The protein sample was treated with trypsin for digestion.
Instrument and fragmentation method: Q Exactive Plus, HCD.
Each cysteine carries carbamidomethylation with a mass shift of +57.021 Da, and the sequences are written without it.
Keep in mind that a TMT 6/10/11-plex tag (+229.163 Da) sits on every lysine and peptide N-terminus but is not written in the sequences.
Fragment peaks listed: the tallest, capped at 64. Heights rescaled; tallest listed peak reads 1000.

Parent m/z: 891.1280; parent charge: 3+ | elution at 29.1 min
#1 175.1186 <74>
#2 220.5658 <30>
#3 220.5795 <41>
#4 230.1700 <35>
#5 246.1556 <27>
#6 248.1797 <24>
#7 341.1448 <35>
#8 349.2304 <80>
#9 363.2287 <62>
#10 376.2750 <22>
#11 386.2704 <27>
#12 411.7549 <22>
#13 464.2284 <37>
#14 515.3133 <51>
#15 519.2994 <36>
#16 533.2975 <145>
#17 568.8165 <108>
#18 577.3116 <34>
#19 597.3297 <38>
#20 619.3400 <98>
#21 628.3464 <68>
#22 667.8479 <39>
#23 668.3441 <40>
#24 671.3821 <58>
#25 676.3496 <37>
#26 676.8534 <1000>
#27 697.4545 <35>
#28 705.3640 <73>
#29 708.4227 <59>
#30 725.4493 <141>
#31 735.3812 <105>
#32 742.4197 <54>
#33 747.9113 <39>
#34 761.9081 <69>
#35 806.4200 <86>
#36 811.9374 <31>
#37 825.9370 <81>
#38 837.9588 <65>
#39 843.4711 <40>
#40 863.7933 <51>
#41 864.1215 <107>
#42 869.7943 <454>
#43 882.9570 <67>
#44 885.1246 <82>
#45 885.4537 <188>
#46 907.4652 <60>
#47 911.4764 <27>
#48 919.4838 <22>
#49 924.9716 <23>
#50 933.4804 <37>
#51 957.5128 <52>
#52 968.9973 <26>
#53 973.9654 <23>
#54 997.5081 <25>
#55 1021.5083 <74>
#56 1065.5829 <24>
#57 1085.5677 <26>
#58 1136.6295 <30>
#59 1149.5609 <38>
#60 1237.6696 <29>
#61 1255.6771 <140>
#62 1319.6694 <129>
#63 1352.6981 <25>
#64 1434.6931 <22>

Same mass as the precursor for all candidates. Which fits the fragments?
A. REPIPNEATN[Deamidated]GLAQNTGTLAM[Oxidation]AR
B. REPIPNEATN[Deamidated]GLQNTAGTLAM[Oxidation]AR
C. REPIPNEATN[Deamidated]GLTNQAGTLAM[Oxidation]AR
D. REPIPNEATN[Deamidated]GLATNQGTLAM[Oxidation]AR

Choose B, REPIPNEATN[Deamidated]GLQNTAGTLAM[Oxidation]AR.

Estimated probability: 99%
Annotation: {"b10^2": 676.8534, "precursor-CH4SO^3": 869.7943, "precursor-NH3^3": 885.4537, "b7^2": 533.2975, "b4": 725.4493, "y13-CH4SO": 1255.6771, "y13": 1319.6694, "b8^2": 568.8165, "y7": 735.3812, "b9^2": 619.3400, "y8": 806.4200, "precursor-H2O^3": 885.1246, "b13^2": 825.9370, "y10": 1021.5083, "y1": 175.1186, "b11^2": 705.3640, "b12^2": 761.9081, "b14^2": 882.9570, "b4^2": 363.2287, "y9": 907.4652, "b4-NH3": 708.4227, "y7-CH4SO": 671.3821, "y8-CH4SO": 742.4197, "y10-CH4SO": 957.5128, "b2": 515.3133, "y9-CH4SO": 843.4711, "b10-NH3^2": 668.3441, "b10-H2O^2": 667.8479, "y11": 1149.5609, "y4": 464.2284, "b15^2": 933.4804, "a4": 697.4545, "tag ion": 230.1700, "int(PNE)": 341.1448, "y5": 577.3116, "b8": 1136.6295, "b9": 1237.6696, "y2": 246.1556, "b1": 386.2704, "b16^2": 968.9973, "y11-CH4SO": 1085.5677, "b10": 1352.6981, "b17^2": 997.5081, "b7": 1065.5829, "b15-NH3^2": 924.9716, "y19^2": 973.9654, "y14": 1434.6931, "b5^2": 411.7549}